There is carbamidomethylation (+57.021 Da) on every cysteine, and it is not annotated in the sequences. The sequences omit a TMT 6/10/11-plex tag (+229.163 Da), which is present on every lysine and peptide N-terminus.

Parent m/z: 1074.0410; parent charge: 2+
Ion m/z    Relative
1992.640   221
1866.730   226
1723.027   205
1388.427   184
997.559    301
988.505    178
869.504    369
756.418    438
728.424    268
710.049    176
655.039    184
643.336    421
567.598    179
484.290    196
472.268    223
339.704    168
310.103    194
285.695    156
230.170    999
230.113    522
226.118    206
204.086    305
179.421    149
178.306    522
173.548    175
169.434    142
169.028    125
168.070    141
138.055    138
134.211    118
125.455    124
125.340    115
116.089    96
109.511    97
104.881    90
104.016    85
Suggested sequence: QNGNLLQMSPQVTYNPN [0.90]
Formula: C89[13C]4H148N25[15N]O30S; Calculated monoisotopic mass: 2146.0680 Da; Error: -0.3 ppm; Explained intensity: 42%; Species: Mus musculus; Precursor neutral mass: 2146.067 Da; Peptide ends: one end was not made by the enzyme; Order not shown by the fragments: Q1-N2, G3-N4, M8-N15, P16-N17
Fragment assignments: tag ion 230.170; y2 230.113; b5 756.418; b4 643.336; b6 869.504; b7 997.559; a5 728.424; b2 472.268

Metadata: Species: Mus musculus. Proteins were subjected to digestion with trypsin. Instrument = Orbitrap Fusion Lumos; fragmentation = HCD.